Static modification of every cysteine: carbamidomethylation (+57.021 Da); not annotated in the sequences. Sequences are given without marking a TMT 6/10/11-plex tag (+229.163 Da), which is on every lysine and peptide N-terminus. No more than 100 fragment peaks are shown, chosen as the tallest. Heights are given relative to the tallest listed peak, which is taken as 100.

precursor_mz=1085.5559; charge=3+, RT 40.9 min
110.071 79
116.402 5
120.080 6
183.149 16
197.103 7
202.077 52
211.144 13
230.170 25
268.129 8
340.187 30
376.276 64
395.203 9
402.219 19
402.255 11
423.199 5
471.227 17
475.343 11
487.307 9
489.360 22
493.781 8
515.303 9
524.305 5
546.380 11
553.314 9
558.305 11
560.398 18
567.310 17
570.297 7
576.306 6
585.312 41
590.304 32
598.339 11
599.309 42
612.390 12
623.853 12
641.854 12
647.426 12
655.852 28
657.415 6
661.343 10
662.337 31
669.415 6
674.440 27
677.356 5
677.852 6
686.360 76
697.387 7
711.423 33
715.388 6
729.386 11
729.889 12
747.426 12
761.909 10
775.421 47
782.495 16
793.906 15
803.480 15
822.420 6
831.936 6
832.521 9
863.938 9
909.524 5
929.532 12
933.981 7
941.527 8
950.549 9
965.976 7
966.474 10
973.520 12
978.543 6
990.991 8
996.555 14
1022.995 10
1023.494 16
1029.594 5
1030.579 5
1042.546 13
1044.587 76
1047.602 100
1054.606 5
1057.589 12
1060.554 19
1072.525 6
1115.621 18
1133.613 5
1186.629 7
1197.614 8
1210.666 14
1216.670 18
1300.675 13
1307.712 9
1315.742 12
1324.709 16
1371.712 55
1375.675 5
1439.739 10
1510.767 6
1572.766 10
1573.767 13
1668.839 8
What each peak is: 376.28 is y1 +K; 489.36 is y2 +L; 560.40 is y3 +A; 674.44 is y4 +N; 803.48 is y5 +E; 950.55 is y6 +F; 1047.60 is y7 +P; 524.31 is y7(2+); 1210.67 is y8 +Y; 1324.71 is y9 +N; 1439.74 is y10 +D; 1510.77 is y11 +A; 1668.84 is y13 +GT; 402.22 is b2 +GD; 515.30 is b3 +I; 662.34 is b4 +M[Oxidation]; 775.42 is b5 +I; 973.52 is b7 +PT; 1060.55 is b8 +S; 1197.61 is b9 +H; 599.31 is b9(2+); 655.85 is b10(2+) +I; 729.39 is b11(2+) +F; 793.91 is b12(2+) +E; 822.42 is b13(2+) +G; 965.98 is b16(2+) +TAD; 1023.00 is b17(2+) +N; 657.42 is y4-NH3; 1029.59 is y7-H2O; 1030.58 is y7-NH3; 598.34 is b4-CH4SO; 711.42 is b5-CH4SO; 909.52 is b7-CH4SO; 996.56 is b8-CH4SO; 1042.55 is b8-H2O; 1133.61 is b9-CH4SO; 590.30 is b9-H2O(2+); 863.94 is b14-H2O(2+); 487.31 is a3; 747.43 is a5; 183.15 is internal IP-CO; 211.14 is internal IP; 423.20 is internal PTSH; 110.07 is immonium H; 120.08 is immonium F; 230.17 is tag ion; 729.89 is b11(2+) isotope; 966.47 is b16(2+) isotope; 1023.49 is b17(2+) isotope
ID: GDIM[Oxidation]IPTSHIFEGTADNYPFENALK (confident)
PTMs: oxidation on M4
Explained intensity: 55%
Precursor neutral mass: 3253.646 Da

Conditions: This one is from Chryseobacterium sp. P567. Sample details: strain: WX1; material: cells; time: 24 h; medium: doxycycline degradation medium. Proteolytic enzyme: trypsin. The fragmentation method was HCD, and the measurements were made on Orbitrap Exploris 480.